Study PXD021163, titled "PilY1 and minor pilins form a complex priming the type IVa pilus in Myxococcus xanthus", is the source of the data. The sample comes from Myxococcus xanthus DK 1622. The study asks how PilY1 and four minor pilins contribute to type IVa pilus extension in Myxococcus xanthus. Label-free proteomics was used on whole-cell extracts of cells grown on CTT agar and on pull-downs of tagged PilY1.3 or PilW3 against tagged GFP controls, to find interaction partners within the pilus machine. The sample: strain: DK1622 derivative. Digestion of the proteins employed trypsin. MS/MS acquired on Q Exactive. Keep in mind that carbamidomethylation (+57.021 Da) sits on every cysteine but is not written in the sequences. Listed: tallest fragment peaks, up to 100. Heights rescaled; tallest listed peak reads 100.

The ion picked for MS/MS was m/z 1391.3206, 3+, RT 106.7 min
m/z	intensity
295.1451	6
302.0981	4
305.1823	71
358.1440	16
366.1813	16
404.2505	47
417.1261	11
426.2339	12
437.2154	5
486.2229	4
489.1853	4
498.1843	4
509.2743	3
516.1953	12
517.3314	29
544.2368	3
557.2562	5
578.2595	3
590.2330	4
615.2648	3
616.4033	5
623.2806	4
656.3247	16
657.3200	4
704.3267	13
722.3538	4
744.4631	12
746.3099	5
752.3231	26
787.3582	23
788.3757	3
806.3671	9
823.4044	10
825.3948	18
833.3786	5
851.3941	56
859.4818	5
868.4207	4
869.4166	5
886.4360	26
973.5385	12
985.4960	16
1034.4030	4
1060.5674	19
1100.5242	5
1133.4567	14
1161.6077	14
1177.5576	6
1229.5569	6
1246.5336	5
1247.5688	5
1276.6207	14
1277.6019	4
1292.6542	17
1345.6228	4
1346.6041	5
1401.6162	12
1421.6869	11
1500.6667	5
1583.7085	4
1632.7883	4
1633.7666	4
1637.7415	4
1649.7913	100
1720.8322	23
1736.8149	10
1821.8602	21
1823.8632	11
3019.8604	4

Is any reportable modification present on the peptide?
No modification to report.

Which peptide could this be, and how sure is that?
FFAAGEEVPTQVTEMVVDEGDVTAPMEMTSNDQVIVTGK
Est. probability: 99%
Alternatives: none close

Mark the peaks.
y3 +TGK 305.1823; y4 +V 404.2505; y5 +I 517.3314; y6 +V 616.4033; y7 +Q 744.4631; y8 +D 859.4818; y9 +N 973.5385; y10 +S 1060.5674; y11 +T 1161.6077; y12 +M 1292.6542; y13 +E 1421.6869; y15 +PM 1649.7913; y15++ 825.3948; y16 +A 1720.8322; y17 +T 1821.8602; b2 +FF 295.1451; b3 +A 366.1813; b4 +A 437.2154; b6 +GE 623.2806; b7 +E 752.3231; b8 +V 851.3941; b11 +PTQ 1177.5576; b12 +V 1276.6207; b15 +TEM 1637.7415; b16 +V 1736.8149; y15-NH3 1632.7883; b8-H2O 833.3786; a8 823.4044; internal DEG 302.0981; internal PME 358.1440; internal DEGD 417.1261; internal VPTQ 426.2339; internal PMEM 489.1853; internal PMEMT 590.2330; internal PTQVTE 656.3247

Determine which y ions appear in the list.
y3, y4, y5, y6, y7, y8, y9, y10, y11, y12, y13, y15, y16 and y17.

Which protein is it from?
LysM domain protein (MXAN_3001, Q1D813), residues 127 to 165.